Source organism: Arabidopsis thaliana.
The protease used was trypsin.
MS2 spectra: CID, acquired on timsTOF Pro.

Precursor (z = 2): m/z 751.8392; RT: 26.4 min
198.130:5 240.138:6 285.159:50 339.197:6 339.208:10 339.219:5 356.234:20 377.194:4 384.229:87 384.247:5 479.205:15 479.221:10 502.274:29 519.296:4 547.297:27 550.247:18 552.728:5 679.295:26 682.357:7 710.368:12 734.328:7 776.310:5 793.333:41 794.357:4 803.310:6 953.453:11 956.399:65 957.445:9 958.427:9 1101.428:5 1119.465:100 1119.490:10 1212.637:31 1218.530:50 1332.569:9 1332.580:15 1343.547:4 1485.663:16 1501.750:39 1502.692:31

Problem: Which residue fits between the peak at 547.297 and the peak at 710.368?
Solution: Gap: 163.071 | Match: tyrosine (Y) | Residue mass: 163.063

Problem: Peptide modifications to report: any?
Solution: Yes. To be listed: carbamidomethylation on the N-terminus and carbamidomethylation on C10.

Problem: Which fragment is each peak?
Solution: 479.21 = y4+, 550.25 = y5+, 679.30 = y6+, 793.33 = y7+, 956.40 = y8+, 1119.47 = y9+, 1218.53 = y10+, 1332.57 = y11+, 285.16 = b2+, 384.23 = b3+, 547.30 = b4+, 710.37 = b5+, 953.45 = b7+, 776.31 = y7-NH3+, 356.23 = a3+, 519.30 = a4+, 1502.69 = parent+

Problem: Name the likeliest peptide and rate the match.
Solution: (+57.02)-INVYYNEASC(+57.02)GR
Probability correct: 90%
Close rivals: -

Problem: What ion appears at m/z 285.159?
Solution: m/z 285.159 is identified as b2+, representing the first 2 residues (IN), charge 1+.